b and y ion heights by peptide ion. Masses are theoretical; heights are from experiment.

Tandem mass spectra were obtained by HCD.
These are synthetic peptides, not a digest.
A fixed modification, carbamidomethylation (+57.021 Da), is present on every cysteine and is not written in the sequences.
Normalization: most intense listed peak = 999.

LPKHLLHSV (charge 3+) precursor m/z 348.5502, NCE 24
mz 118.086 ab 20 ann y1
mz 205.118 ab 80 ann y2
mz 284.676 ab 20 ann y5^2
mz 339.239 ab 10 ann b3
mz 342.177 ab 60 ann y3
mz 353.206 ab 60 ann y6^2
mz 417.253 ab 80 ann y7^2
mz 420.266 ab 70 ann b7^2
mz 455.261 ab 60 ann y4
mz 463.782 ab 50 ann b8^2
mz 465.780 ab 999 ann y8^2
mz 476.298 ab 30 ann b4
mz 568.345 ab 50 ann y5
mz 589.382 ab 20 ann b5
mz 705.404 ab 160 ann y6
mz 833.499 ab 20 ann y7

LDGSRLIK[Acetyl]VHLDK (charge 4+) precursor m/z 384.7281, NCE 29
mz 147.113 ab 290 ann y1
mz 229.118 ab 110 ann b2
mz 256.645 ab 200 ann y4^2
mz 262.140 ab 180 ann y2
mz 265.140 ab 20 ann b5^2
mz 306.179 ab 60 ann y5^2
mz 375.224 ab 290 ann y3
mz 391.232 ab 110 ann y6^2
mz 417.591 ab 20 ann y10^3
mz 436.598 ab 999 ann y11^3
mz 447.774 ab 30 ann y7^2
mz 474.940 ab 909 ann y12^3
mz 504.316 ab 20 ann y8^2
mz 512.283 ab 450 ann y4
mz 529.273 ab 180 ann b5
mz 581.341 ab 420 ann b10^2
mz 611.351 ab 300 ann y5
mz 625.883 ab 160 ann y10^2
mz 642.357 ab 260 ann b6
mz 654.393 ab 160 ann y11^2
mz 781.457 ab 200 ann y6
mz 894.541 ab 40 ann y7

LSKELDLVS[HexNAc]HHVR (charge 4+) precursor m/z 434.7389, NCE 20
mz 175.119 ab 60 ann y1
mz 201.123 ab 140 ann b2
mz 206.127 ab 30 ann y3^2
mz 274.187 ab 60 ann y2
mz 274.656 ab 40 ann y4^2
mz 286.176 ab 20 ann b5^2
mz 343.690 ab 180 ann b6^2
mz 400.232 ab 30 ann b7^2
mz 411.246 ab 80 ann y3
mz 419.712 ab 30 ann y5^2
mz 449.766 ab 40 ann b8^2
mz 458.261 ab 40 ann b4
mz 469.246 ab 180 ann y6^2
mz 525.788 ab 150 ann y7^2
mz 541.621 ab 999 ann y12^3
mz 548.305 ab 80 ann y4
mz 571.345 ab 30 ann b5
mz 583.302 ab 40 ann y8^2
mz 686.372 ab 250 ann b6
mz 704.365 ab 30 ann y10^2
mz 799.456 ab 80 ann b7

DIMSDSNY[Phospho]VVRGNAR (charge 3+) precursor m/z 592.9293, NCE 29
mz 175.119 ab 30 ann y1
mz 229.118 ab 210 ann b2
mz 360.159 ab 20 ann b3
mz 386.233 ab 20 ann y7^2
mz 417.220 ab 20 ann y4
mz 507.748 ab 20 ann y8^2
mz 564.769 ab 40 ann y9^2
mz 573.322 ab 10 ann y5
mz 608.285 ab 310 ann y10^2
mz 665.799 ab 310 ann y11^2
mz 709.315 ab 999 ann y12^2
mz 766.316 ab 110 ann b13^2
mz 774.835 ab 969 ann y13^2

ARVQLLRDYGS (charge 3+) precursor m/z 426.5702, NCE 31
mz 106.050 ab 350 ann y1
mz 163.071 ab 50 ann y2
mz 228.146 ab 110 ann b2
mz 327.214 ab 60 ann b3
mz 419.275 ab 60 ann b7^2
mz 455.272 ab 270 ann b4
mz 476.788 ab 999 ann b8^2
mz 558.320 ab 180 ann b9^2
mz 568.357 ab 120 ann b5
mz 586.830 ab 420 ann b10^2
mz 597.263 ab 120 ann y5
mz 681.441 ab 40 ann b6
mz 710.347 ab 120 ann y6
mz 823.431 ab 40 ann y7

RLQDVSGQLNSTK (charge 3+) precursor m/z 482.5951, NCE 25
mz 147.113 ab 30 ann y1
mz 199.629 ab 10 ann b3^2
mz 248.160 ab 30 ann y2
mz 257.143 ab 80 ann b4^2
mz 270.192 ab 60 ann b2
mz 281.663 ab 20 ann y5^2
mz 306.677 ab 60 ann b5^2
mz 335.193 ab 60 ann y3
mz 345.693 ab 40 ann y6^2
mz 350.193 ab 180 ann b6^2
mz 374.203 ab 40 ann y7^2
mz 378.704 ab 20 ann b7^2
mz 398.251 ab 100 ann b3
mz 417.719 ab 100 ann y8^2
mz 442.733 ab 20 ann b8^2
mz 449.235 ab 200 ann y4
mz 499.275 ab 10 ann b9^2
mz 513.278 ab 999 ann b4
mz 562.320 ab 370 ann y5
mz 612.346 ab 480 ann b5
mz 690.378 ab 130 ann y6
mz 699.378 ab 180 ann b6
mz 747.400 ab 350 ann y7
mz 756.400 ab 70 ann b7
mz 834.432 ab 579 ann y8
mz 884.458 ab 100 ann b8

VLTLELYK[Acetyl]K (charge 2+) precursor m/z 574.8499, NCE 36
mz 147.113 ab 110 ann y1
mz 213.160 ab 589 ann b2
mz 314.207 ab 210 ann b3
mz 317.218 ab 999 ann y2
mz 480.282 ab 669 ann y3
mz 556.334 ab 10 ann b5
mz 593.366 ab 450 ann y4
mz 722.408 ab 569 ann y5
mz 835.492 ab 290 ann y6
mz 936.540 ab 559 ann y7
mz 1049.624 ab 80 ann y8

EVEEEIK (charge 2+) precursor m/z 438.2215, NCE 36
mz 147.113 ab 999 ann y1
mz 229.118 ab 100 ann b2
mz 260.197 ab 839 ann y2
mz 358.161 ab 20 ann b3
mz 389.239 ab 170 ann y3
mz 487.203 ab 40 ann b4
mz 518.282 ab 290 ann y4
mz 647.325 ab 460 ann y5
mz 746.393 ab 30 ann y6

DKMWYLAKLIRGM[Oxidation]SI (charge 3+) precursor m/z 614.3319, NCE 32
mz 132.102 ab 220 ann y1
mz 219.134 ab 170 ann y2
mz 244.129 ab 599 ann b2
mz 281.128 ab 10 ann b4^2
mz 375.170 ab 410 ann b3
mz 403.234 ab 30 ann y7^2
mz 419.202 ab 10 ann b6^2
mz 423.191 ab 20 ann y4
mz 467.281 ab 240 ann y8^2
mz 502.800 ab 180 ann y9^2
mz 559.342 ab 180 ann y10^2
mz 561.249 ab 90 ann b4
mz 575.310 ab 80 ann b9^2
mz 579.292 ab 230 ann y5
mz 640.873 ab 420 ann y11^2
mz 692.376 ab 519 ann y6
mz 709.902 ab 30 ann b11^2
mz 724.312 ab 230 ann b5
mz 733.913 ab 739 ann y12^2
mz 738.413 ab 30 ann b12^2
mz 799.433 ab 999 ann y13^2
mz 805.460 ab 589 ann y7
mz 811.931 ab 40 ann b13^2
mz 837.396 ab 110 ann b6
mz 855.447 ab 50 ann b14^2
mz 908.433 ab 130 ann b7
mz 933.555 ab 230 ann y8
mz 1004.592 ab 240 ann y9
mz 1036.528 ab 20 ann b8
mz 1117.676 ab 80 ann y10
mz 1280.740 ab 40 ann y11

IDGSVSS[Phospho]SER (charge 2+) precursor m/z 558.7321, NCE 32
mz 175.119 ab 200 ann y1
mz 229.118 ab 879 ann b2
mz 286.140 ab 250 ann b3
mz 304.162 ab 50 ann y2
mz 372.650 ab 60 ann y6^2
mz 373.172 ab 140 ann b4
mz 391.194 ab 250 ann y3
mz 416.166 ab 20 ann y7^2
mz 444.677 ab 30 ann y8^2
mz 472.240 ab 20 ann b5
mz 558.192 ab 120 ann y4
mz 645.224 ab 380 ann y5
mz 744.292 ab 340 ann y6
mz 813.303 ab 20 ann b8
mz 831.324 ab 170 ann y7
mz 888.346 ab 999 ann y8
mz 1003.373 ab 849 ann y9

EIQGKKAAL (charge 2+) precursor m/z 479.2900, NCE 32
mz 132.102 ab 320 ann y1
mz 203.139 ab 280 ann y2
mz 243.134 ab 220 ann b2
mz 358.227 ab 210 ann y7^2
mz 402.271 ab 420 ann y4
mz 413.743 ab 180 ann b8^2
mz 414.769 ab 250 ann y8^2
mz 530.366 ab 130 ann y5
mz 587.388 ab 999 ann y6
mz 684.404 ab 80 ann b6
mz 715.446 ab 450 ann y7
mz 755.441 ab 120 ann b7
mz 826.478 ab 140 ann b8